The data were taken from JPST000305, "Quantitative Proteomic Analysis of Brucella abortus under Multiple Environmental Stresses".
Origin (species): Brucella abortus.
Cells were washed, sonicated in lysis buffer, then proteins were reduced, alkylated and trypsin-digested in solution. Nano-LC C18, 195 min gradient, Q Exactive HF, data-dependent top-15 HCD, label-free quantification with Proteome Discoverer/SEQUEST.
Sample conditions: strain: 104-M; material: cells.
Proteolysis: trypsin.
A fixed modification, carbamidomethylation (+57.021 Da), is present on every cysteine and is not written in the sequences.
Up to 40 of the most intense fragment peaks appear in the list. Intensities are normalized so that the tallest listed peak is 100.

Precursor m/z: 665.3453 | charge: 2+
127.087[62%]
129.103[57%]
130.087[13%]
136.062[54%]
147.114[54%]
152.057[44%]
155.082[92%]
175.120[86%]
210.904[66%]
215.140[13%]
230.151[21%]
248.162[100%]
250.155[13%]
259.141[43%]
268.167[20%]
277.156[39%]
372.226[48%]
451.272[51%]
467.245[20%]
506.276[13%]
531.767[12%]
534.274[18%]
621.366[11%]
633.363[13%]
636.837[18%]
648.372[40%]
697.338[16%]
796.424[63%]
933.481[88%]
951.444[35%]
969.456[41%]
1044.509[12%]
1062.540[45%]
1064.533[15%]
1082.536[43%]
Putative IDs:
1. GPLEHYNGTITK: 99%
Calculated monoisotopic mass: 1328.6725 Da
Mass error: +2.7 ppm
Share of listed intensity explained: 65%
Neutral mass: 1328.676 Da
Residues whose order the peaks leave open: N7-T9
Fragment matches: 147.114 y1 +K, 248.162 y2 +T, 633.363 y6, 796.424 y7 +Y, 933.481 y8 +H, 467.245 y8++, 1062.540 y9 +E, 531.767 y9++, 636.837 y11++ +PL, 155.082 b2 +GP, 268.167 b3 +L, 534.274 b5 +EH, 697.338 b6 +Y, 969.456 b9 +NGT, 1082.536 b10 +I, 129.103 y1-H2O, 130.087 y1-NH3, 230.151 y2-H2O, 1044.509 y9-H2O, 250.155 b3-H2O, 951.444 b9-H2O, 1064.533 b10-H2O, 127.087 a2, 506.276 a5, 215.140 int. TI